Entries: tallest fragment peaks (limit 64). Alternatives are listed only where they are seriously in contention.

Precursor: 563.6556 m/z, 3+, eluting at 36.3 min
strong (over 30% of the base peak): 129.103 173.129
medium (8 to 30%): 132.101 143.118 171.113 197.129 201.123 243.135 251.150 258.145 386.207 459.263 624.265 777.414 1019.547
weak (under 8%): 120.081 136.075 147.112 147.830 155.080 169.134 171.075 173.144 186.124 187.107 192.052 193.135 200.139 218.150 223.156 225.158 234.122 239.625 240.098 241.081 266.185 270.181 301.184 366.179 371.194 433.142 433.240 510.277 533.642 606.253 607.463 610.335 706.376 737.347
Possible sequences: {"SLGLVSLGGKATTASQAK": "near certain"}
PTMs: none
Theoretical neutral mass: 1687.9468 Da
Matched intensity: 48%
Backbone bonds with an ion: 9 of 17
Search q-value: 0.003
Order taken from the database: S1-L2, L4-V5, S6-L7, G8-K10, T12-A14, S15-Q16
Peaks accounted for: a(2) (173.129); y(1)-H2O (129.103); b(2) (201.123); b(3) (258.145); y(11) (1019.547); y(8) (777.414); y(4) (433.240); y(1) (147.112); y(11)^2+ (510.277); y(13)^2+ (610.335); int. GLV (270.181); y(2) (218.150); y(7) (706.376); y(2)-H2O (200.139); int. KAT (301.184)

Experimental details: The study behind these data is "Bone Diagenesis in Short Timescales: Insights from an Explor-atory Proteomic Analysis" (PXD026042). Derived from Rattus rattus. Conditions of this sample: material: limb bone; extract: acid-insoluble guanidine hydrochloride extract. Proteins were digested with trypsin. Data acquired on Q Exactive HF.